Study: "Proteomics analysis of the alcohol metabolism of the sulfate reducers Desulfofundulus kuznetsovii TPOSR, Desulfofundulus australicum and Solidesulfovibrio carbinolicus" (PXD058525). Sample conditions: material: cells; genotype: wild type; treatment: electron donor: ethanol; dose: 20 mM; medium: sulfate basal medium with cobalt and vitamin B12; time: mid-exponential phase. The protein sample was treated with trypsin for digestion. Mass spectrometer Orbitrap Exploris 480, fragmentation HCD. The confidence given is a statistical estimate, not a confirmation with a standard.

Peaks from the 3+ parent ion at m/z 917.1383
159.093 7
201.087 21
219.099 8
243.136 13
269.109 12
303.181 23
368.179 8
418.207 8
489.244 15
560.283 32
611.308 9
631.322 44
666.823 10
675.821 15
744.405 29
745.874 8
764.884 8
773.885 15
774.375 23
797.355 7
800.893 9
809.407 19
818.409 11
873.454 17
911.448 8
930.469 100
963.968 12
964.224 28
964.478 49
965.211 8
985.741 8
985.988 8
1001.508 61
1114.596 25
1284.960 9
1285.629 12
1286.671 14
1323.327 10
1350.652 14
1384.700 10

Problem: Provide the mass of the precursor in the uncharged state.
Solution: The neutral mass is 2748.393 Da, from (m/z − 1.00728) × 3.

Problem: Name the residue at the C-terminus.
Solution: Arginine, written R.

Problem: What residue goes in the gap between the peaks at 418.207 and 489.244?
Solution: The difference is 71.037, which corresponds to alanine (A), residue mass 71.037.

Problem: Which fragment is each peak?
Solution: y10 (930.469); y11 (1001.508); y7 (631.322); y6 (560.283); y8 (744.405); y12 (1114.596); y3 (303.181); internal AE (201.087); b15-H2O++ (809.407); y9 (873.454); b12++ (675.821); y5 (489.244); b14-H2O++ (773.885); y14 (1286.671); b12 (1350.652); internal EL (243.136); b15++ (818.409); b12-H2O++ (666.823); b11++ (611.308); y4 (418.207); immonium W (159.093)

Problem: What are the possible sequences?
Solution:
1) TTWHPGLLAEDELTALAGELAAADAGR (firm, 99%)

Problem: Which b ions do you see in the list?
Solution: b11, b12 and b15.